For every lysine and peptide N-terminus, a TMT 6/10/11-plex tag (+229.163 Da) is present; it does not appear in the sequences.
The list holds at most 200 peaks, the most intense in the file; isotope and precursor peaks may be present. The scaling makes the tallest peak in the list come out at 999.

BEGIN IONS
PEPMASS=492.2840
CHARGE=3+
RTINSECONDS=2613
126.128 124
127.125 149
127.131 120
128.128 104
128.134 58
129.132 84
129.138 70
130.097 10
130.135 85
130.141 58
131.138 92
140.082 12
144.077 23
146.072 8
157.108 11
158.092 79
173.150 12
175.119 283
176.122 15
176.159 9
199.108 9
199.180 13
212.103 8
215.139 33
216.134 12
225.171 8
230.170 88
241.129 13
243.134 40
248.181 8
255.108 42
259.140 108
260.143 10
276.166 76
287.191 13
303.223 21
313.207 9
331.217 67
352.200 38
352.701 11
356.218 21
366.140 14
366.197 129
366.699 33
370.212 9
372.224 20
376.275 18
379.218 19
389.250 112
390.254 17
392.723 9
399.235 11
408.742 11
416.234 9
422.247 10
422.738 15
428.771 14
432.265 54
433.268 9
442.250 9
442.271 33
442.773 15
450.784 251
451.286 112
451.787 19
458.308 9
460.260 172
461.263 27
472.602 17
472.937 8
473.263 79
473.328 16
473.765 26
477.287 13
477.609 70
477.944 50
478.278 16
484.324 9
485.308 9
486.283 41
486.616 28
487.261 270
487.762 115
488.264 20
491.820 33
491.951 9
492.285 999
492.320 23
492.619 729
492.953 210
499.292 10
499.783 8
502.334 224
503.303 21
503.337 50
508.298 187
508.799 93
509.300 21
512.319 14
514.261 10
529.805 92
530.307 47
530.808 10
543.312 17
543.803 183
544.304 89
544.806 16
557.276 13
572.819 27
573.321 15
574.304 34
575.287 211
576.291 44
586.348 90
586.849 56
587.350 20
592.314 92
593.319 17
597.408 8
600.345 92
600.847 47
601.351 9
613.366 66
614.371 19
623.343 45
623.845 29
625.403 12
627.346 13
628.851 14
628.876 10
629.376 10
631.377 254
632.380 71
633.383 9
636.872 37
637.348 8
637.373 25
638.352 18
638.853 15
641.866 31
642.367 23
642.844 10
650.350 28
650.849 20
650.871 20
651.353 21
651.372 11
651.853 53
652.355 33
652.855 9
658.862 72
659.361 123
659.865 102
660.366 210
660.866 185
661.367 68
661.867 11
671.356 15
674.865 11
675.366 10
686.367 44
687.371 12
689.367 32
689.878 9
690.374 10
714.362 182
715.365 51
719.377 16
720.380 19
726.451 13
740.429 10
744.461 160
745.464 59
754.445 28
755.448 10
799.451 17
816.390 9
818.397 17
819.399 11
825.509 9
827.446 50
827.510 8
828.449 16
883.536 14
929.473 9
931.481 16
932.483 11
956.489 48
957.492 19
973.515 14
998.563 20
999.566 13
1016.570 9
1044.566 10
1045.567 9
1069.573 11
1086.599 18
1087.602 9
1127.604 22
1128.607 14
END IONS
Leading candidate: TEDRIELITR (99%)
PTMs: only the fixed ones; Calculated mass: 1473.8354 Da; Error: -3.5 ppm; Intensity explained: 74%; Backbone bonds with an ion: 9 of 9; Taxon: Drosophila melanogaster; Neutral mass: 1473.830 Da
Assignments: 175.119 [y(1) +R] | 276.166 [y(2) +T] | 389.250 [y(3) +I] | 502.334 [y(4) +L] | 631.377 [y(5) +E] | 744.461 [y(6) +I] | 450.784 [y(7)(2+) +R] | 508.298 [y(8)(2+) +D] | 572.819 [y(9)(2+) +E] | 331.217 [b(1) +T] | 460.260 [b(2) +E] | 575.287 [b(3) +D] | 366.197 [b(4)(2+) +R] | 422.738 [b(5)(2+) +I] | 973.515 [b(6) +E] | 487.261 [b(6)(2+)] | 1086.599 [b(7) +L] | 543.803 [b(7)(2+)] | 600.345 [b(8)(2+) +I] | 650.871 [b(9)(2+) +T] | 157.108 [y(1)-H2O] | 158.092 [y(1)-NH3] | 259.140 [y(2)-NH3] | 372.224 [y(3)-NH3] | 484.324 [y(4)-H2O] | 485.308 [y(4)-NH3] | 613.366 [y(5)-H2O] | 726.451 [y(6)-H2O] | 883.536 [y(7)-NH3] | 442.271 [y(7)-NH3(2+)] | 998.563 [y(8)-NH3] | 499.292 [y(8)-H2O(2+)] | 499.783 [y(8)-NH3(2+)] | 1127.604 [y(9)-NH3] | 442.250 [b(2)-H2O] | 557.276 [b(3)-H2O] | 714.362 [b(4)-NH3] | 827.446 [b(5)-NH3] | 956.489 [b(6)-NH3] | 1069.573 [b(7)-NH3] | 641.866 [b(9)-H2O(2+)] | 303.223 [a(1)] | 432.265 [a(2)] | 486.283 [p-H2O(3+)] | 492.285 [p(3+)] | 215.139 [internal IT] | 243.134 [internal IE] | 356.218 [internal IEL] | 399.235 [internal RIE] | 512.319 [internal RIEL] | 514.261 [internal EDRI] | 230.170 [tag ion] | 126.128 [reporter] | 127.125 [reporter] | 127.131 [reporter] | 128.128 [reporter] | 128.134 [reporter] | 129.132 [reporter] | 129.138 [reporter] | 130.135 [reporter] | 130.141 [reporter] | 131.138 [reporter] | 176.122 [y(1) M+1] | 260.143 [y(2)-NH3 M+1] | 366.699 [b(4)(2+) M+1] | 390.254 [y(3) M+1] | 433.268 [a(2) M+1] | 442.773 [y(7)-NH3(2+) M+1] | 451.286 [y(7)(2+) M+1] | 451.787 [y(7)(2+) M+2] | 461.263 [b(2) M+1] | 486.616 [p-H2O(3+) M+1] | 487.762 [b(6)(2+) M+1] | 488.264 [b(6)(2+) M+2] | 492.619 [p(3+) M+1] | 492.953 [p(3+) M+2] | 503.337 [y(4) M+1] | 508.799 [y(8)(2+) M+1] | 509.300 [y(8)(2+) M+2] | 544.304 [b(7)(2+) M+1] | 544.806 [b(7)(2+) M+2] | 573.321 [y(9)(2+) M+1] | 576.291 [b(3) M+1] | 600.847 [b(8)(2+) M+1] | 601.351 [b(8)(2+) M+2] | 614.371 [y(5)-H2O M+1] | 632.380 [y(5) M+1] | 633.383 [y(5) M+2] | 642.367 [b(9)-H2O(2+) M+1] | 651.372 [b(9)(2+) M+1] | 715.365 [b(4)-NH3 M+1] | 745.464 [y(6) M+1] | 828.449 [b(5)-NH3 M+1] | 957.492 [b(6)-NH3 M+1] | 999.566 [y(8)-NH3 M+1] | 1087.602 [b(7) M+1] | 1128.607 [y(9)-NH3 M+1]

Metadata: Sample: Drosophila melanogaster. The sample: run type: fraction series; strain: w1118; material: thorax (skeletal muscle), male; mixed conditions: age 1 week and 8 weeks; fraction: 5. Protease: trypsin. Instrument = Orbitrap Fusion; fragmentation = HCD.